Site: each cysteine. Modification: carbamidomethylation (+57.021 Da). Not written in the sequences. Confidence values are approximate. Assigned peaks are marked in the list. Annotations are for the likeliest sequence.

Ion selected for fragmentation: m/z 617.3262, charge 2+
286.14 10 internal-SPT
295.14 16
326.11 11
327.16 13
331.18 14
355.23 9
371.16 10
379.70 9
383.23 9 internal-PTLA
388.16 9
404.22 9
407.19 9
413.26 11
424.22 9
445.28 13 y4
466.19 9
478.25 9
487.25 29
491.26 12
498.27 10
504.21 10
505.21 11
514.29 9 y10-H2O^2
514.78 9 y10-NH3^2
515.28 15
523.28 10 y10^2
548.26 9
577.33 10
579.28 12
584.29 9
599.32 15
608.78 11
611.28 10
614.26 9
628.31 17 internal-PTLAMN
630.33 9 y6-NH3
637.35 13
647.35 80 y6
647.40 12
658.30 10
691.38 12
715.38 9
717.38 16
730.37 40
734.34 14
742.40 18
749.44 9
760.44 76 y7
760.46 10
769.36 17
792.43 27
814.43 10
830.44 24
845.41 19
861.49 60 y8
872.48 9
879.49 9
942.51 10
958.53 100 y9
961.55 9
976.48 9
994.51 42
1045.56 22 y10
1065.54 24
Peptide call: TSSPTLAMNIAK - 0.99
Modifications: none
Monoisotopic mass: 1232.6435 Da
Mass error: -4.6 ppm
Share of listed intensity explained: 38%
Cleavages seen: 6 of 11
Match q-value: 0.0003
Species: Schizosaccharomyces pombe
Precursor neutral mass: 1232.638 Da
Order not shown by the fragments: T1-S2, A7-M8, N9-K12

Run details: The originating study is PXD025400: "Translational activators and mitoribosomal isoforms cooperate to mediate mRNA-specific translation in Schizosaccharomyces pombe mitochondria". Taxonomy: Schizosaccharomyces pombe 927. Digestion of the proteins employed trypsin. Spectrometer: timsTOF Pro.